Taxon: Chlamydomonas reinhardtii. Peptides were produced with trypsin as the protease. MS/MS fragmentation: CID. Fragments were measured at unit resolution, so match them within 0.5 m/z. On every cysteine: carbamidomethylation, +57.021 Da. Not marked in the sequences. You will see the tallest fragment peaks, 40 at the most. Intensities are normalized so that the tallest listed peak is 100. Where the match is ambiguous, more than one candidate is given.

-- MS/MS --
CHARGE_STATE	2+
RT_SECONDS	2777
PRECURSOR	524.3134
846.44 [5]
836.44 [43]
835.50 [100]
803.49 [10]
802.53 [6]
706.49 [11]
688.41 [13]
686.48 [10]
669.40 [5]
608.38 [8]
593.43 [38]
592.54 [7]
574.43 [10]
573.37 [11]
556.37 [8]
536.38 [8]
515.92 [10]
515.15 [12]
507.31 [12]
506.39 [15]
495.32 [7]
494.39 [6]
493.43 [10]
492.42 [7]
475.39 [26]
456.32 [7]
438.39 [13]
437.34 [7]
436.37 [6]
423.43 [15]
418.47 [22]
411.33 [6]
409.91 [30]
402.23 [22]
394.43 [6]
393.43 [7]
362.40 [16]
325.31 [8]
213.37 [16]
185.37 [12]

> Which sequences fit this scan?
#1 LVFNVLNTK | 0.99

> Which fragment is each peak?
213.37  b2
362.40  y3
418.47  y7(2+)
456.32  b4-18
475.39  y4
573.37  b5
574.43  y5
669.40  b6-17
686.48  b6
688.41  y6
835.50  y7
836.44  y7 M+1

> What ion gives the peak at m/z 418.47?
It is y7(2+) at m/z 418.47: the last 7 residues (FNVLNTK), charge 2+.